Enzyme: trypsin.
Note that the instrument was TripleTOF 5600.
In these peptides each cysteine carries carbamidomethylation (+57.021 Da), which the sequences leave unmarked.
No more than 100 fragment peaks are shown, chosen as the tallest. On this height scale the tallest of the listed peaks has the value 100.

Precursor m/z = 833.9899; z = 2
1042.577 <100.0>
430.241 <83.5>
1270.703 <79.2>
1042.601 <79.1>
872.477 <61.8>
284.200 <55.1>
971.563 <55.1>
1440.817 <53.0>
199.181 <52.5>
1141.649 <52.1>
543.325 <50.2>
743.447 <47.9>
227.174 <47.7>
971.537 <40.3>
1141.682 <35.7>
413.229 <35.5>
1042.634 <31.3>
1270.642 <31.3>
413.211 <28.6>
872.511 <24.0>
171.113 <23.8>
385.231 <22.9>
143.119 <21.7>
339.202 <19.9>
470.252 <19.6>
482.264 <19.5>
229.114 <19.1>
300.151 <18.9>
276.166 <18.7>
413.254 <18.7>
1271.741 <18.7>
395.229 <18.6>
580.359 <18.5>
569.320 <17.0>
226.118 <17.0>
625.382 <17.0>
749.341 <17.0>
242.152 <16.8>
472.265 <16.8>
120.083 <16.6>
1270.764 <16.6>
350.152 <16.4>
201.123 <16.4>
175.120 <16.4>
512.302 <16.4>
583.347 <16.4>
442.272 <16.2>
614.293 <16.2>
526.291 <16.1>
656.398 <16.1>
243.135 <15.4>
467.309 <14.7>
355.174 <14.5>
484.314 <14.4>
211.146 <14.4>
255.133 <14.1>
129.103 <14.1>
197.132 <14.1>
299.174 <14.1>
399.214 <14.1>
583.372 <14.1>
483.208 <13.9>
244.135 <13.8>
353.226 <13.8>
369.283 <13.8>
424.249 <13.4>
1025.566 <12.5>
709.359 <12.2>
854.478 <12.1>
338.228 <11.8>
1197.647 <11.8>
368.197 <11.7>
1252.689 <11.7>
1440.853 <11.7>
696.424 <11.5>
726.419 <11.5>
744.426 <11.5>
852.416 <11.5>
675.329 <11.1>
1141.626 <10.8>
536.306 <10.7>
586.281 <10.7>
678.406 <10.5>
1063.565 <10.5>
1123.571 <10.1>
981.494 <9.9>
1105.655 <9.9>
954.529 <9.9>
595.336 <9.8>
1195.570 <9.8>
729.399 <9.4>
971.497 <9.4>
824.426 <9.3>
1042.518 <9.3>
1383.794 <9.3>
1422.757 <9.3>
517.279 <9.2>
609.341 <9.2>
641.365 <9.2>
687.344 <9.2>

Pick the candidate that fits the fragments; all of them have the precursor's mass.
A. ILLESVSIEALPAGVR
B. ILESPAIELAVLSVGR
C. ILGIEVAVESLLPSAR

Choose C, ILGIEVAVESLLPSAR. Matched b and y fragment ions: 3 for A, 4 for B and 16 for C.

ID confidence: high
Identified fragments: y1 175.120; y4 430.241; y5 543.325; y6 656.398; y7 743.447; y8 872.477; y9 971.563; y10 1042.601; y11 1141.649; y12 1270.703; y13 1383.794; y14 1440.817; b2 227.174; b3 284.200; b6 625.382; b7 696.424; y4-NH3 413.211; y5-NH3 526.291; y7-NH3 726.419; y8-H2O 854.478; y9-NH3 954.529; y10-NH3 1025.566; y12-H2O 1252.689; b7-H2O 678.406; a2 199.181; LG-CO internal 143.119; LG internal 171.113; SL internal 201.123; LP internal 211.146; IE internal 243.135